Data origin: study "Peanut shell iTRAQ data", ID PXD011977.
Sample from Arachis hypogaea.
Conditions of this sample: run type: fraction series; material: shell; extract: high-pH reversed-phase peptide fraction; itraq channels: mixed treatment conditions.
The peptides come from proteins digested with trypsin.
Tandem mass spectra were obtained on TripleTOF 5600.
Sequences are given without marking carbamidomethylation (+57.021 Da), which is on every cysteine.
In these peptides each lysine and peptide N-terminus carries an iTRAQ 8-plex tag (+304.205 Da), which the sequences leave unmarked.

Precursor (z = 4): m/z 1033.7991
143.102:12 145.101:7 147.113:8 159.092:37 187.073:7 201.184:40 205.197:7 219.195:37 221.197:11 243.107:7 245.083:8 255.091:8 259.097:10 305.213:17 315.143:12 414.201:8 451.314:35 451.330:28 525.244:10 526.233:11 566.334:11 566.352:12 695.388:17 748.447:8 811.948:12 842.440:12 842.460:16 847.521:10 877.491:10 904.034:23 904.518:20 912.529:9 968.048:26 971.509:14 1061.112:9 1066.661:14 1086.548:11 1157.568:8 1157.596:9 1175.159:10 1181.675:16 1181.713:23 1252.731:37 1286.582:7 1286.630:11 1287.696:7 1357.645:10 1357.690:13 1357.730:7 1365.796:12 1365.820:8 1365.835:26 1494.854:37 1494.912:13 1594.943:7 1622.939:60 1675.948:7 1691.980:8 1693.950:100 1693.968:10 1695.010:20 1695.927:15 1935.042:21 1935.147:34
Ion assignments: 451.314 -> y1, 566.352 -> y2, 695.388 -> y3, 842.460 -> y4, 971.509 -> y5, 1157.568 -> y7, 1286.582 -> y8, 1357.645 -> y9, 1066.661 -> b4, 1181.713 -> b5, 1252.731 -> b6, 1365.820 -> b7, 1494.854 -> b8, 1622.939 -> b9, 1693.950 -> b10, 904.034 -> b11(2+), 968.048 -> b12(2+), 1061.112 -> b13(2+), 1175.159 -> b15(2+), 1675.948 -> b10-H2O, 187.073 -> DA internal, 243.107 -> NQ internal, 315.143 -> QW internal, 414.201 -> LDAN internal, 159.092 -> imm. W, 305.213 -> intact tag
Rank 1: TKIDDAIEQAIQWLDANQLAEADEFEDK
Confidence in the match: very high
Matched intensity: 51%
Bond coverage: 19 of 27
Source protein: Heat shock cognate 70 kDa protein (Ahy_A04g017187, A0A445DA98)
Position in protein: 533-560
Species: Arachis hypogaea
Neutral mass: 4131.167 Da